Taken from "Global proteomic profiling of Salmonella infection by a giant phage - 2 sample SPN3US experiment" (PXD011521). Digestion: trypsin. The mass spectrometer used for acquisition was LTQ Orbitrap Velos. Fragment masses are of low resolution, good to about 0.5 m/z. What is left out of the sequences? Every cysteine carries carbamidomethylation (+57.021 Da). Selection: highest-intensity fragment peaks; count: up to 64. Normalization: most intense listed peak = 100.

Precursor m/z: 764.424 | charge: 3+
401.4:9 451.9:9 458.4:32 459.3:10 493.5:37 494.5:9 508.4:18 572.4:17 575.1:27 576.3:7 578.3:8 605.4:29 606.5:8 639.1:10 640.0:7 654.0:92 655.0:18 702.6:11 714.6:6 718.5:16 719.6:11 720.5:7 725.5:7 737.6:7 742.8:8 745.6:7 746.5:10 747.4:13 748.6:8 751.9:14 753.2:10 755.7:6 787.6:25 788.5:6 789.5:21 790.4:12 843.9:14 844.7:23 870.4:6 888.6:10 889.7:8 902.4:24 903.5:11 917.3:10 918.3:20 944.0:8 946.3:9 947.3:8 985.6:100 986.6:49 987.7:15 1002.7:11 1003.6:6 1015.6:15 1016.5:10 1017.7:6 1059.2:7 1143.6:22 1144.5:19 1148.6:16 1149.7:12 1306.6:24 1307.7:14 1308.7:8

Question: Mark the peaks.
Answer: 401.4 is y3 +ILR, 458.4 is y4 +G, 605.4 is y5 +F, 718.5 is y6 +L, 888.6 is y8 +VA, 985.6 is y9 +P, 493.5 is y9^2+, 1148.6 is y10 +Y, 575.1 is y10^2+, 639.1 is y11^2+ +Q, 578.3 is b5, 902.4 is b8 +PNL, 1015.6 is b9 +L, 1143.6 is b10 +Q, 572.4 is b10^2+, 1306.6 is b11 +Y, 654.0 is b11^2+, 702.6 is b12^2+ +P, 787.6 is b14^2+ +VA, 843.9 is b15^2+ +L, 946.3 is b17^2+ +FG, 1002.7 is b18^2+ +I, 1059.2 is b19^2+ +L, 870.4 is y8-18, 751.9 is b13^2+ or y13^2+, 789.5 is y7 or b7, 459.3 is y4 isotope, 606.5 is y5 isotope, 903.5 is b8 isotope, 986.6 is y9 isotope, 1016.5 is b9 isotope, 1144.5 is b10 isotope, 1149.7 is y10 isotope, 1307.7 is b11 isotope

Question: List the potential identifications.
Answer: VALM(ox)M(ox)PNLLQYPVALFGILR
Confidence: 99%

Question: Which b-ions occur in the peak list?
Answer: b5, b8, b9, b10, b11, b12, b14, b15, b17, b18 and b19.